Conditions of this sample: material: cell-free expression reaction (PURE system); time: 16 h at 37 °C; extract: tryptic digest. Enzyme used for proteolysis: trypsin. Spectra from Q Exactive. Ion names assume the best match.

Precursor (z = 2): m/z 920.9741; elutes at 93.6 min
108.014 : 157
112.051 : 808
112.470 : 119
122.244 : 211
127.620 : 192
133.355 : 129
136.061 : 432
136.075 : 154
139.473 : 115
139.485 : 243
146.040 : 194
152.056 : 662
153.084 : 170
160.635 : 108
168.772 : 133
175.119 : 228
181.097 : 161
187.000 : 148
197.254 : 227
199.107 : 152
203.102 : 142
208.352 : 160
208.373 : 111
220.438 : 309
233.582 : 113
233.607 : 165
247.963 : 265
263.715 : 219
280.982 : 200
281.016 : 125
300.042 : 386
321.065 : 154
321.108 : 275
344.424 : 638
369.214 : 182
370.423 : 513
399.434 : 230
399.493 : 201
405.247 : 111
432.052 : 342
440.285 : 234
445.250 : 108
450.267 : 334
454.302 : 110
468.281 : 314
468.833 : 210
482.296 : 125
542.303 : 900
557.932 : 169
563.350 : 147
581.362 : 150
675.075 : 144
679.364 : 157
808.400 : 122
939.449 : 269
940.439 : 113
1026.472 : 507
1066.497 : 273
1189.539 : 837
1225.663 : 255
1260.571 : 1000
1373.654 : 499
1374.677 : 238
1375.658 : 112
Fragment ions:
mz,ion
175.12,y1 +R
445.25,y5
542.30,y6 +P
679.36,y7 +H
808.40,y8 +E
939.45,y9 +M
1026.47,y10 +S
1189.54,y11 +Y
1260.57,y12 +A
1373.65,y13 +I
468.28,b5
581.36,b6 +I
450.27,b5-18
563.35,b6-18
440.29,a5
369.21,internal GPTL
136.08,immonium Y
Peptide call: VGPTLIAYSMEHPGAAAR (confidence 0.99)
Chemical formula: C81H129N23O24S | Error: +1.9 ppm | Explained intensity: 36% | Bond coverage: 10 of 17 | Order not shown by the fragments: V1-L5, G14-A17